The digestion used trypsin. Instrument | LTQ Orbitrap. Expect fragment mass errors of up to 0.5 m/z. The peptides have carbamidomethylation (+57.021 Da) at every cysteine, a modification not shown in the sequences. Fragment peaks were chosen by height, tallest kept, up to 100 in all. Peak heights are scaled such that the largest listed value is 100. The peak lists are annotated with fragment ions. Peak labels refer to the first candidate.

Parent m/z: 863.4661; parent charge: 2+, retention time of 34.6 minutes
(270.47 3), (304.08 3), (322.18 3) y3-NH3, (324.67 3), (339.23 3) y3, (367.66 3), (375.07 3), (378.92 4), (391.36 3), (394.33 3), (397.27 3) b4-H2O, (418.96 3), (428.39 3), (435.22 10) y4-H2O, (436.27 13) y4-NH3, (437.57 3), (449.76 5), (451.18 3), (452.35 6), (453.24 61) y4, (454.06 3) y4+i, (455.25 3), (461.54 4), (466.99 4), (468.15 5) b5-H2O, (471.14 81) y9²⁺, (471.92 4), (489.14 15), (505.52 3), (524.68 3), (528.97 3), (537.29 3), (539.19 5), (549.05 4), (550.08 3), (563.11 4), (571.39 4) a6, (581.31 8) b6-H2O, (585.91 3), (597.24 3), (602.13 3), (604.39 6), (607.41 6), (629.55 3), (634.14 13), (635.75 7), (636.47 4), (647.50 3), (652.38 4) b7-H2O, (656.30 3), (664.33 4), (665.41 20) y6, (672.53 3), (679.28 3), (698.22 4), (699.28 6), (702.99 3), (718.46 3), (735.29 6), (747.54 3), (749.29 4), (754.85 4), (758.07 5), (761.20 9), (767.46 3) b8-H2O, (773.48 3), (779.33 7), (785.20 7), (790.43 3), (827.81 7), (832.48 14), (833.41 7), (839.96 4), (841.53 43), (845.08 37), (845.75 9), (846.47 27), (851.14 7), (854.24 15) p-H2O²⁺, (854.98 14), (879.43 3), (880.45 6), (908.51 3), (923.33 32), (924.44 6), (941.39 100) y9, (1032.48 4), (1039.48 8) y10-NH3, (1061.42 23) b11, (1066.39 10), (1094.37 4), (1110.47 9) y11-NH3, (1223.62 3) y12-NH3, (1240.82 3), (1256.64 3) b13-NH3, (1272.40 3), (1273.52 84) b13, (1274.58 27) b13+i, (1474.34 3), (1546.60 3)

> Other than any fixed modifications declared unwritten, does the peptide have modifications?
Yes, report a heavy SILAC label on R11 and a heavy SILAC label on R17.

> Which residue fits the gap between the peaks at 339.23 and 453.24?
Gap 114.01: asparagine (N), residue mass 114.04.

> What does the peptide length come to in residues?
17 residues in total.

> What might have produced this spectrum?
TITVALADGGR[Label:13C(6)]PDNTGR[Label:13C(6)]
Match confidence: 99%

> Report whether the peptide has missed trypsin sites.
The peptide contains none.

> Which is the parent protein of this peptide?
Alanine--tRNA ligase, cytoplasmic (Aars1, Q8BGQ7), residues 304 to 320.

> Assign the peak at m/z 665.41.
m/z 665.41 represents y6, namely the last 6 residues (PDNTGR), charge 1+.

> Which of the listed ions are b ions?
b11 and b13.